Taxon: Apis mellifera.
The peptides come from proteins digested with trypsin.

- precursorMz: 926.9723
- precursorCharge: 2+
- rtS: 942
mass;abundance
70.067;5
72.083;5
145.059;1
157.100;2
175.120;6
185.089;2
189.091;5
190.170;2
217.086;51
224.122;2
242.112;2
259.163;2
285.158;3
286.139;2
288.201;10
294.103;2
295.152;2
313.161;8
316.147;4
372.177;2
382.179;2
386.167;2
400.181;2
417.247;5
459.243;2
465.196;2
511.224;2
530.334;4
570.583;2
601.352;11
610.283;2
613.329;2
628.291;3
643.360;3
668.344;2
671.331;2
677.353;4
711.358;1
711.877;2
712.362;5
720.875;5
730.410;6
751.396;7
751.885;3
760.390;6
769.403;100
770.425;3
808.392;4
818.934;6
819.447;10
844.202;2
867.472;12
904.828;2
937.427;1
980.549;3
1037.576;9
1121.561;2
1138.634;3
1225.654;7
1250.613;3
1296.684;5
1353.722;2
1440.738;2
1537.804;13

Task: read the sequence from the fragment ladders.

A neutral mass of 1851.930 Da follows from the precursor at m/z 926.9723 with charge 2+.

Start at 19.018 (water plus a proton) and follow the y series from the C-terminus:
y1 175.120: +156.102 = R
y2 288.201: +113.081 = L/I
y3 417.247: +129.046 = E
y4 530.334: +113.087 = L/I
y5 601.352: +71.018 = A
y6 730.410: +129.058 = E
y7 867.472: +137.062 = H
y8 980.549: +113.077 = L/I
y9 1037.576: +57.027 = G
y10 1138.634: +101.058 = T
y11 1225.654: +87.020 = S
y12 1296.684: +71.030 = A
y13 1353.722: +57.038 = G
y14 1440.738: +87.016 = S
y15 1537.804: +97.066 = P
From the last y ion to the whole peptide (MH+): 315.13 = a gap (could be E + W, in either order)

b series, N-terminal residue first, counted from a proton (1.007):
b2 217.086: +216.079 = a gap (could be C + L/I, or D + T, or E + S, in either order)
b3 316.147: +99.061 = V
b? 628.291: +312.144 = a gap, not read here

From these steps alone: [gap 216.079]VPSGASTGLHEALELR. Read L as L or I.

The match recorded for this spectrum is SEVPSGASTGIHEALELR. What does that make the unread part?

- SE: calculated 216.075, observed 216.079
Its calculated mass is 1851.933 Da, and the precursor gives 1851.930.

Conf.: very strong, 99%
Peaks accounted for: {"70.067": "imm(P)", "72.083": "imm(V)", "145.059": "internal SG", "157.100": "internal PS-CO", "175.120": "y1", "185.089": "internal PS", "189.091": "a2", "217.086": "b2", "242.112": "internal PSG", "288.201": "y2", "316.147": "b3", "400.181": "internal PSGAS", "417.247": "y3", "530.334": "y4", "601.352": "y5", "610.283": "b7-H2O", "613.329": "y11 2+", "628.291": "b7", "668.344": "y13-H2O 2+", "677.353": "y13 2+", "711.877": "y14-H2O 2+", "712.362": "y14-NH3 2+", "720.875": "y14 2+", "730.410": "y6", "760.390": "y15-H2O 2+", "769.403": "y15 2+", "818.934": "y16 2+", "819.447": "y16 2+ isotope", "867.472": "y7", "980.549": "y8", "1037.576": "y9", "1138.634": "y10", "1225.654": "y11", "1296.684": "y12", "1353.722": "y13", "1440.738": "y14", "1537.804": "y15"}